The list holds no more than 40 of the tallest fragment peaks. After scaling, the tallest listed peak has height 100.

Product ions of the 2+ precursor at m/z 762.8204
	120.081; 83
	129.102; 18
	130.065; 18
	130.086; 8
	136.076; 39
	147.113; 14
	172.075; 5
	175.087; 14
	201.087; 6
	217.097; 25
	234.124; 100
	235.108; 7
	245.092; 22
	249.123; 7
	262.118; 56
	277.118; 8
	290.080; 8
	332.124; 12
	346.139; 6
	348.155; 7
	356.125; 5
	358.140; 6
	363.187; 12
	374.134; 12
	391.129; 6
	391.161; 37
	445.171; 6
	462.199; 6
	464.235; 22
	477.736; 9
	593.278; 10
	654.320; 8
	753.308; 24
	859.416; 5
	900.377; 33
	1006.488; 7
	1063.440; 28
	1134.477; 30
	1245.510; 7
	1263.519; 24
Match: NFEAYFC(cam)ETSEK
Chance of being right: 0.99
Other candidates: none close
Mods: carbamidomethylation on C7
Formula: C67H93N15O24S
Monoisotopic mass: 1523.6239 Da
Bonds covered: 9 of 11
Species: Acetivibrio thermocellus
Order taken from the database: N1-F2, S10-E11
Peak labels: imm F at 120.081, y1-H2O at 129.102, y1-NH3 at 130.086, imm Y at 136.076, y1 at 147.113, internal-EA at 201.087, a2 at 234.124, internal-AY at 235.108, b2-NH3 at 245.092, internal-FE-CO at 249.123, b2 at 262.118, internal-FE at 277.118, internal-C(cam)E at 290.080, internal-FEA at 348.155, y3 at 363.187, b3-NH3 at 374.134, internal-C(cam)ET at 391.129, b3 at 391.161, b4-NH3 at 445.171, b4 at 462.199, y4 at 464.235, y5 at 593.278, y6 at 753.308, y7 at 900.377, y8 at 1063.440, y9 at 1134.477, y10-H2O at 1245.510, y10 at 1263.519

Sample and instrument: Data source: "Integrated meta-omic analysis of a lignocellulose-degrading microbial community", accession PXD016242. Digested with trypsin. Instrument used: Q Exactive. Fragmentation used: HCD.